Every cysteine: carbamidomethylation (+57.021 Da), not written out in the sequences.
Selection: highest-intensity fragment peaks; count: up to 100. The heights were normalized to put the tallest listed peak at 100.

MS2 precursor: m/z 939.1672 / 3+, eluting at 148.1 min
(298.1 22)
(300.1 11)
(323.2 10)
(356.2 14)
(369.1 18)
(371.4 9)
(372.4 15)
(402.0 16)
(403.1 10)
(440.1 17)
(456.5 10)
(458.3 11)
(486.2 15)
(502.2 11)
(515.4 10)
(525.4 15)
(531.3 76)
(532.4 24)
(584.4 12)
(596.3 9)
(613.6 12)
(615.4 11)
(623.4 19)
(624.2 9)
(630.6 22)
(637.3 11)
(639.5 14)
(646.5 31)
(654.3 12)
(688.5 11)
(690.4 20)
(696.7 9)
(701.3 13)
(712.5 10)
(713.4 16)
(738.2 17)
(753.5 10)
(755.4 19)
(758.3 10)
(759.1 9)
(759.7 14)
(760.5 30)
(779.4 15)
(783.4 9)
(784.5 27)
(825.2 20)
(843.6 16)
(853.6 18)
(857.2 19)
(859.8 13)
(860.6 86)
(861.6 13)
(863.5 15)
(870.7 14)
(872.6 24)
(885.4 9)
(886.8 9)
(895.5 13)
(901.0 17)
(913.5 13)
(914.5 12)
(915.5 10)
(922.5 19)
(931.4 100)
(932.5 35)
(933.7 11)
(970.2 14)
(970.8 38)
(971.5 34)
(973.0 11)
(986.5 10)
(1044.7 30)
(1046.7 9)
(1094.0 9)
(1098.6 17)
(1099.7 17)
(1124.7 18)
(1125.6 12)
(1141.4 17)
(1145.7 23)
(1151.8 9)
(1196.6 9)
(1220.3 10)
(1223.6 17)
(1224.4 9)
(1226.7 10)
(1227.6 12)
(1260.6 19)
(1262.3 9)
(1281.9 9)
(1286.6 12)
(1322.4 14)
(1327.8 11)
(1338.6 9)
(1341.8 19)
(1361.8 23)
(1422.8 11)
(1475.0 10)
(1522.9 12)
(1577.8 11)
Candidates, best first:
#1 DLSAQDKLVQQDLTDTLATLDKIDR: 99%
Modifications: none
Formula: C119H203N33O45
Calculated monoisotopic mass: 2814.4611 Da
Mass error: +6.6 ppm
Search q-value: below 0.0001
From protein: Mechanosensitive channel MscK (mscK, P77338)
Location: 59-83
Organism: Escherichia coli
Observed mass: 2814.480 Da
Fragment ions: {"531.3": "y4", "646.5": "y5", "860.6": "y7", "931.4": "y8", "1044.7": "y9", "1145.7": "y10", "1260.6": "y11", "1361.8": "y12", "1475.0": "y13", "738.2": "y13^2+", "859.8": "y15^2+", "1094.0": "y19^2+", "515.4": "b5", "758.3": "b7", "970.8": "b9", "1098.6": "b10", "1226.7": "b11", "1341.8": "b12", "886.8": "b16^2+", "853.6": "b8-18", "532.4": "y4 M+1", "861.6": "y7 M+1", "932.5": "y8 M+1"}

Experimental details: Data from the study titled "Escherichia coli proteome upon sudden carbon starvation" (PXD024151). Sample: Escherichia coli. Experimental condition: material: cells. Digestion enzyme: trypsin. Measured on LTQ Orbitrap Elite (CID). Fragment masses are of low resolution, good to about 0.5 m/z.